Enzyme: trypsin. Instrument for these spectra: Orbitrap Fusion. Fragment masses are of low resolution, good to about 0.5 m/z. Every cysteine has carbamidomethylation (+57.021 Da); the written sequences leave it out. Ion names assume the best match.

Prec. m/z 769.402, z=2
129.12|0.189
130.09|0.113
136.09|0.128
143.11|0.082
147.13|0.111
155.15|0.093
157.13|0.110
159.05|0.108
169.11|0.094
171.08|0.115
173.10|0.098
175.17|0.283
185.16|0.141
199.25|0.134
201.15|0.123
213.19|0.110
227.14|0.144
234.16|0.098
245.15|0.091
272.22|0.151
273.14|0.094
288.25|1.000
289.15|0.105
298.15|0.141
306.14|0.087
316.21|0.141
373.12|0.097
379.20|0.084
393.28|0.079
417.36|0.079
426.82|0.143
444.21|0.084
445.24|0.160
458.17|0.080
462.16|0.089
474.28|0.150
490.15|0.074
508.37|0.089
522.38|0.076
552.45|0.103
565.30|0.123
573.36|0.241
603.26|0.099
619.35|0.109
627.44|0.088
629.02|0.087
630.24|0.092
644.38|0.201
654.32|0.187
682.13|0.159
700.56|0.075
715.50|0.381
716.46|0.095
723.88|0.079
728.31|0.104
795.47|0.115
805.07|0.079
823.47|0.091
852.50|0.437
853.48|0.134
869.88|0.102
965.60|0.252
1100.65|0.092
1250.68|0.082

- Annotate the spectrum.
  y1 +R 175.17
y2 +L 288.25
y4 +AD 474.28
y6 +AV 644.38
y7 +A 715.50
y8 +H 852.50
y8(2+) 426.82
y9 +I 965.60
b2 +VT 201.15
b3 +D 316.21
b4 +E 445.24
b7 +QIH 823.47
b12 1250.68
y1-H2O 157.13
b3-H2O 298.15
a2 173.10
a4 417.36
a7 795.47
y5 or b5 573.36
y7 M+1 716.46
y8 M+1 853.48

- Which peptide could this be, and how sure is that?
  VTDEQIHAAVADLR
How sure: 0.99

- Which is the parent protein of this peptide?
  tRNA pseudouridine synthase B (truB, I7G914), residues 103 to 116.